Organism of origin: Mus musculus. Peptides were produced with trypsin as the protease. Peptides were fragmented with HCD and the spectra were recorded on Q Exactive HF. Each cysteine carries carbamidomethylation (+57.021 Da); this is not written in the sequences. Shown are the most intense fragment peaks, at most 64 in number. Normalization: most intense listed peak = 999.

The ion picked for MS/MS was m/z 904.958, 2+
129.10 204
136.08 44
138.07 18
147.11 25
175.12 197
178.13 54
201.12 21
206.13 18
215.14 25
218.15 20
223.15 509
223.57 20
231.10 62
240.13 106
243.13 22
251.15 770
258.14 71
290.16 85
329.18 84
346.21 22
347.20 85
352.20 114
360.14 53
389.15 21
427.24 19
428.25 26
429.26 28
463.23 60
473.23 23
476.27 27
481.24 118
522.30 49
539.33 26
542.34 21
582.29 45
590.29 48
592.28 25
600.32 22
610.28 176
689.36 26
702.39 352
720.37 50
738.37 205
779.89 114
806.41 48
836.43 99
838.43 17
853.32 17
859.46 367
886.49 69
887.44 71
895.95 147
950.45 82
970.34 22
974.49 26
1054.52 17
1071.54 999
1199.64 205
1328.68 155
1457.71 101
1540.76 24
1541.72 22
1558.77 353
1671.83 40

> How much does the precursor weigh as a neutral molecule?
In daltons, 1807.901, from (m/z − 1.00728) × 2.

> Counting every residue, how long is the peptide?
16 amino acid residues.

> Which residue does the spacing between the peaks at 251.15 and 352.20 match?
The gap comes to 101.05. The residue that fits is threonine (T), residue mass 101.05.

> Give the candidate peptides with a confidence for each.
1. HLTEEKPDGLVNEATR	0.99

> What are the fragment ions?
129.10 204 unassigned
136.08 44 unassigned
138.07 18 unassigned
147.11 25 unassigned
175.12 197 y1
178.13 54 unassigned
201.12 21 unassigned
206.13 18 unassigned
215.14 25 int. LT
218.15 20 unassigned
223.15 509 a2
223.57 20 unassigned
231.10 62 int. TE
240.13 106 int. EK-H2O
243.13 22 unassigned
251.15 770 b2
258.14 71 int. EK
290.16 85 unassigned
329.18 84 unassigned
346.21 22 unassigned
347.20 85 y3
352.20 114 b3
360.14 53 int. TEE
389.15 21 unassigned
427.24 19 unassigned
428.25 26 unassigned
429.26 28 unassigned
463.23 60 b4-H2O
473.23 23 int. LTEE
476.27 27 unassigned
481.24 118 b4
522.30 49 unassigned
539.33 26 unassigned
542.34 21 unassigned
582.29 45 unassigned
590.29 48 y5
592.28 25 b5-H2O
600.32 22 y11 2+
610.28 176 b5
689.36 26 y6
702.39 352 unassigned
720.37 50 b6-H2O
738.37 205 b6
779.89 114 y14 2+
806.41 48 unassigned
836.43 99 y15 2+
838.43 17 unassigned
853.32 17 unassigned
859.46 367 y8
886.49 69 unassigned
887.44 71 unassigned
895.95 147 precursor-H2O 2+
950.45 82 b8
970.34 22 unassigned
974.49 26 y9
1054.52 17 y10-NH3
1071.54 999 y10
1199.64 205 y11
1328.68 155 y12
1457.71 101 y13
1540.76 24 y14-H2O
1541.72 22 y14-NH3
1558.77 353 y14
1671.83 40 y15

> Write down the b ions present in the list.
b2, b3, b4, b5, b6 and b8.

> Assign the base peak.
The peak at m/z 1071.54 is y10: the last 10 residues (PDGLVNEATR), charge 1+.

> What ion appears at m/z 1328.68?
m/z 1328.68 corresponds to y12, i.e. the last 12 residues (EKPDGLVNEATR), charge 1+.